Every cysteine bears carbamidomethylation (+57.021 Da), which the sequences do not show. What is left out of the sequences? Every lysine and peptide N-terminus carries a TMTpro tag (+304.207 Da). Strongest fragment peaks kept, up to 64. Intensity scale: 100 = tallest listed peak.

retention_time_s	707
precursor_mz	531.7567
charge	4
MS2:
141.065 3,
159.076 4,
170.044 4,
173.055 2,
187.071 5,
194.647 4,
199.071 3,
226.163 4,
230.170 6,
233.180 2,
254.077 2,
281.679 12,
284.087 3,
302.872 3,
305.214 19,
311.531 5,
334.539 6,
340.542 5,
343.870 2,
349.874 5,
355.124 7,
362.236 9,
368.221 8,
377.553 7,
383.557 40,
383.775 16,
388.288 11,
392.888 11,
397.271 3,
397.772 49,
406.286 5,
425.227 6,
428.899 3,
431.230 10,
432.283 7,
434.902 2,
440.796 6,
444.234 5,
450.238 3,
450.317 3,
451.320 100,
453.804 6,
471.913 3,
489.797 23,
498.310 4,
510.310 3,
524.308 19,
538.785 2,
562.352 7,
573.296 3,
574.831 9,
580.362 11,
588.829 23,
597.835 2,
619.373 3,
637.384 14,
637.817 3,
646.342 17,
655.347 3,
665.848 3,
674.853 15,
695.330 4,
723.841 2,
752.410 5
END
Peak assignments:
- 451.320: y1 +K
- 226.163: y1 2+
- 580.362: y2 +E
- 637.384: y3 +G
- 752.410: y4 +D
- 362.236: b1 +G
- 397.772: b2 2+ +K
- 538.785: b4 2+ +S[Phospho]D
- 562.352: y2-H2O
- 281.679: y2-H2O 2+
- 619.373: y3-H2O
- 432.283: b3-H3PO4 2+
- 489.797: b4-H3PO4 2+
- 573.296: b5-H3PO4 2+
- 637.817: b6-H3PO4 2+
- 695.330: b7-H3PO4 2+
- 723.841: b8-H3PO4 2+
- 159.076: internal GE-CO
- 173.055: internal DG
- 187.071: internal GE
- 305.214: intact tag
Proposed sequence: GKS[Phospho]DS[Phospho]EDGEK (99%)
Formula: C64[13C]21H143N15[15N]6O36P2
Calculated monoisotopic mass: 2123.0006 Da
Explained intensity: 48%
Cleavages seen: 7 of 9
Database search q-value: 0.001
From protein: AP-3 complex subunit beta-1 (AP3B1, O00203)
Position in protein: 748-757
Taxon: Homo sapiens
Order taken from the database: S3-D4, S5-E6

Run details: The sample analysed here came from Homo sapiens. Sample details: strain: RPE1; material: cells; tmt mix: wild type and Cdh1 mutant, barasertib and untreated. Digestion enzyme: trypsin. Precursors were fragmented using HCD; instrument: Orbitrap Eclipse.